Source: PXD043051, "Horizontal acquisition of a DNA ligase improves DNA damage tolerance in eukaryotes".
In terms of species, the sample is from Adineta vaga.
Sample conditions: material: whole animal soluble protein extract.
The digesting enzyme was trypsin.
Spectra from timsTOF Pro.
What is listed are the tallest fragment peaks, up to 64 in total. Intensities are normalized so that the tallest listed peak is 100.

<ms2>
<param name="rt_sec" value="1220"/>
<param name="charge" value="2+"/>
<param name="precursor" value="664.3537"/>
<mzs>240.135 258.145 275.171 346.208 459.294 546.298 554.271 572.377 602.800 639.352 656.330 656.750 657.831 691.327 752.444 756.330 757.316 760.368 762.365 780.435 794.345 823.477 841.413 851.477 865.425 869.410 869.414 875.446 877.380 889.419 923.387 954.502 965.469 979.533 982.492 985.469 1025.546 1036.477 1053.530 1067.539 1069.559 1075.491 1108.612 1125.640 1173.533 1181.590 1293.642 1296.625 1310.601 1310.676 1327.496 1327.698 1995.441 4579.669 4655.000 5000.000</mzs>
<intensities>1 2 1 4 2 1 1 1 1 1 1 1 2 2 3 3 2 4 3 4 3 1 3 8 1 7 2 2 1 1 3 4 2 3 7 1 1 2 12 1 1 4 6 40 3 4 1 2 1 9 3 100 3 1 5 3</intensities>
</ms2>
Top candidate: SDPDRANLLAQK
Certainty: very strong
Precursor mass error: +2.8 ppm
Cleavages seen: 6 of 11
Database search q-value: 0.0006
Peaks accounted for: 275.17 = y2; 346.21 = y3; 459.29 = y4; 572.38 = y5; 1125.64 = y10; 756.33 = b7; 869.41 = b8; 982.49 = b9; 1053.53 = b10; 1181.59 = b11; 258.15 = y2-NH3; 1108.61 = y10-NH3; 965.47 = b9-NH3; 841.41 = a8; 954.50 = a9; 1327.70 = prec; 554.27 = internal-PDRAN